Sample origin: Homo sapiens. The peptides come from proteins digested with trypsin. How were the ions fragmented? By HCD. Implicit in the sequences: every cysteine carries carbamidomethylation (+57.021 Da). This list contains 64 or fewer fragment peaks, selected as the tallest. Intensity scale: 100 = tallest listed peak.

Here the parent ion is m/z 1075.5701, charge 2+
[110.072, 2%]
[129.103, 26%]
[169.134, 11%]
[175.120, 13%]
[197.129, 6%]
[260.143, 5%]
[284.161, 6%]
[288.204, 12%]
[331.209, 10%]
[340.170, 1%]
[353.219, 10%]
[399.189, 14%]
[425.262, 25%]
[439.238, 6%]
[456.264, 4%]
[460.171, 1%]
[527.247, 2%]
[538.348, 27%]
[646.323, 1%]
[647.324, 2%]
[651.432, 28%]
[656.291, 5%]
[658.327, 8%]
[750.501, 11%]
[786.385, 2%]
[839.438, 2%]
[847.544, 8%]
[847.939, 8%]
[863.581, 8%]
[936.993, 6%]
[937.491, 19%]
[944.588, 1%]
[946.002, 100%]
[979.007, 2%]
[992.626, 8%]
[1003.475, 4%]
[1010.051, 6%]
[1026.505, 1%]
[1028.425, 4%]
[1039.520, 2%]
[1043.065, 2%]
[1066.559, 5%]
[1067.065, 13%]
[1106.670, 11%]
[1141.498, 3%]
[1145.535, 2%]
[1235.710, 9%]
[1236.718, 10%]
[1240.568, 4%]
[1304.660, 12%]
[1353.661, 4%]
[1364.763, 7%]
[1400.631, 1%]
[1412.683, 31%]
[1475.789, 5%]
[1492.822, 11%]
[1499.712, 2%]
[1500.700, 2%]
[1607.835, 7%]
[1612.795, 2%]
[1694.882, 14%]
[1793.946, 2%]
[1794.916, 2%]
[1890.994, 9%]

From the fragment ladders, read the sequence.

The precursor is at m/z 1075.5701, its charge is 2+, and its neutral mass is 2149.126 Da.

y ladder as read from the C-terminus, with water plus a proton (19.018) as the base:
y1 175.120: +156.102 = R
y2 288.204: +113.084 = L/I
y3 425.262: +137.058 = H
y4 538.348: +113.086 = L/I
y5 651.432: +113.084 = L/I
y6 750.501: +99.069 = V
y7 863.581: +113.080 = L/I
y8 992.626: +129.045 = E
y9 1106.670: +114.044 = N
y10 1235.710: +129.040 = E
y11 1364.763: +129.053 = E
y12 1492.822: +128.059 = Q
y13 1607.835: +115.013 = D
y14 1694.882: +87.047 = S
y15 1793.946: +99.064 = V
y16 1890.994: +97.048 = P
From: last y ion; to: whole peptide (MH+); difference: 259.14 = possibly K + M

b series, N-terminal residue first, counted from a proton (1.007):
b2 260.143: +259.136 = possibly K + M
b4 456.264: +196.121 = possibly P + V
b6 658.327: +202.063 = possibly A + M, or D + S
b7 786.385: +128.058 = Q
b? 1400.631: +614.246 = a gap, left open
b? 1499.712: +99.081 = V
b? 1612.795: +113.083 = L/I

These singly charged ions give only part of the sequence: [gap 259.136]PVSDQEENELVLLHLR. Read L as L or I.

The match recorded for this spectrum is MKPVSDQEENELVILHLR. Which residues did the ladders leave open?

259.136 = MK (calculated 259.135)
Total: 2149.120 Da calculated, 2149.126 Da from the precursor.

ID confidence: very strong
Peak identities:
m/z 946.002: y16(2+)
m/z 651.432: y5
m/z 538.348: y4
m/z 425.262: y3
m/z 937.491: y16-NH3(2+)
m/z 399.189: int. PVSD
m/z 1694.882: y14
m/z 1067.065: precursor-NH3(2+)
m/z 175.120: y1
m/z 288.204: y2
m/z 169.134: int. PV-CO
m/z 750.501: y6
m/z 1492.822: y12
m/z 1106.670: y9
m/z 1236.718: y10 13C
m/z 1235.710: y10
m/z 1890.994: y16
m/z 658.327: b6
m/z 847.939: y14(2+)
m/z 863.581: y7
m/z 992.626: y8
m/z 1364.763: y11
m/z 1607.835: y13
m/z 936.993: y16-H2O(2+)
m/z 284.161: int. PVS
m/z 197.129: int. PV
m/z 439.238: b4-NH3
m/z 1010.051: y17(2+)
m/z 260.143: b2
m/z 1066.559: precursor-H2O(2+)
m/z 1475.789: y12-NH3
m/z 656.291: int. PVSDQE
m/z 456.264: b4
m/z 1141.498: b10-NH3
m/z 527.247: int. PVSDQ
m/z 110.072: Imm-H
m/z 1612.795: b14
m/z 786.385: b7
m/z 1499.712: b13
m/z 839.438: y14-NH3(2+)
m/z 1793.946: y15
m/z 1400.631: b12
m/z 340.170: b3-NH3
m/z 460.171: int. SDQE